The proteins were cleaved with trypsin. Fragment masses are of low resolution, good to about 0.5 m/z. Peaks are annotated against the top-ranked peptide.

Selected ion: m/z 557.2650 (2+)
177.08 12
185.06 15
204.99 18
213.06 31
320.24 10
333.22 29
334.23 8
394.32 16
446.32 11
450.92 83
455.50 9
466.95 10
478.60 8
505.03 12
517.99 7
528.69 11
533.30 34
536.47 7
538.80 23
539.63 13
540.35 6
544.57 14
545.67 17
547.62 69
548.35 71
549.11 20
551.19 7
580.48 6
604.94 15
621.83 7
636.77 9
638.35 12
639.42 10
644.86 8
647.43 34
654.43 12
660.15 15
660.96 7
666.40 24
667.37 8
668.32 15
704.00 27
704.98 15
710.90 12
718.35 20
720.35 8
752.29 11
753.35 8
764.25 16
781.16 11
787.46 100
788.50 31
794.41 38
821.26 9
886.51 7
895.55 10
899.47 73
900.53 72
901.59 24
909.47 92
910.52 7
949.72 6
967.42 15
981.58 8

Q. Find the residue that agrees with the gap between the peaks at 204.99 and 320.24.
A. A residue mass of 115.03, that of aspartate (D), matches the observed gap of 115.25.

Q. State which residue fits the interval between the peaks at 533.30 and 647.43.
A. A gap of 114.13 fits asparagine (N), residue mass 114.04.

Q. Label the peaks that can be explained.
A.
y3 +GEK	333.22
y4 +L	446.32
y5 +S	533.30
y6 +N	647.43
y7 +F	794.41
y8 +D	909.47
y8^2	455.50
b2 +GF	204.99
b3 +D	320.24
b6 +FNS	668.32
b9 +LGE	967.42
b7-NH3	764.25
a2	177.08
p-H2O^2	548.35
y8 iso1	910.52

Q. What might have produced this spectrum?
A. {"GFDFNSLGEK": "99%"}

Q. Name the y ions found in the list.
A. y3, y4, y5, y6, y7 and y8.

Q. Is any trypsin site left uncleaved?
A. There are none.